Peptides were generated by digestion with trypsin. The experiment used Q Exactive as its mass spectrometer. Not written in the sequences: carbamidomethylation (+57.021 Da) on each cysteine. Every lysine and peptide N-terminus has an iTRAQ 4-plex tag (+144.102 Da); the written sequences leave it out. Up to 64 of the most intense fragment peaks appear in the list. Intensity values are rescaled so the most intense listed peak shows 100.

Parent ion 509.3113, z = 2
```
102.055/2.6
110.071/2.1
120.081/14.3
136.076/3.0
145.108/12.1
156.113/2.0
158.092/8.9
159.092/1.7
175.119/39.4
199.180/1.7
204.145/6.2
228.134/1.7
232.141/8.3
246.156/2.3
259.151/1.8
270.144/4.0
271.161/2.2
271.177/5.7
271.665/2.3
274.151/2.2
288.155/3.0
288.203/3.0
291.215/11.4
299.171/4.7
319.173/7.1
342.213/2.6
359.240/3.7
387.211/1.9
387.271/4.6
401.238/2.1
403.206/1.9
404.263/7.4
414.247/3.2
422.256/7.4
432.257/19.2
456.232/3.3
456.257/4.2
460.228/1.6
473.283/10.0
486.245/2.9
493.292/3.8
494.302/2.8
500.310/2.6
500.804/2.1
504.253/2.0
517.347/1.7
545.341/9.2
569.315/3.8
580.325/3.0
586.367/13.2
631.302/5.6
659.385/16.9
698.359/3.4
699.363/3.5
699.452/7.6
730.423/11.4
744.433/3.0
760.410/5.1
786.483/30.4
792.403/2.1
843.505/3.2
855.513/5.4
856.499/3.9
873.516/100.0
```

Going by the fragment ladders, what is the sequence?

The 2+ precursor at m/z 509.3113 corresponds to a neutral mass of 1016.608 Da.

y-ion ladder, read starting at the C-terminus, from H2O plus a proton (19.018):
y1 175.119: +156.101 = R
y2 288.203: +113.084 = L/I
y3 359.240: +71.037 = A
y4 473.283: +114.043 = N
y5 586.367: +113.084 = L/I
y6 699.452: +113.085 = L/I
y7 786.483: +87.031 = S
The gap from the last y ion to the whole peptide (MH+) is 231.13, which corresponds to S with the terminal +144.10

b-ion ladder, read starting at the N-terminus, from a single proton (1.007):
b1 232.141: +231.134 = S with the terminal +144.10
b2 319.173: +87.032 = S
b3 432.257: +113.084 = L/I
b4 545.341: +113.084 = L/I
b5 659.385: +114.044 = N
b6 730.423: +71.038 = A
b7 843.505: +113.082 = L/I
What remains between the final b ion and the whole peptide (MH+, less water)? 156.10 = R

The matching sequence is SSLINALR, which has a calculated mass of 1016.610 Da. The mass differences alone cannot distinguish L from I.

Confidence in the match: 99%
Fragment ions: cleaved tag 145.11, y1-NH3 158.09, y1 175.12, a1 204.15, int IN 228.13, b1 232.14, y2-NH3 271.18, y2 288.20, int INA 299.17, b2 319.17, y3-NH3 342.21, y3 359.24, a3 404.26, b3-H2O 414.25, b3 432.26, y4-NH3 456.26, y4 473.28, parent-H2O++ 500.31, parent-NH3++ 500.80, a4 517.35, b4 545.34, y5 586.37, b5 659.39, y6 699.45, b6 730.42, y7 786.48, b7 843.51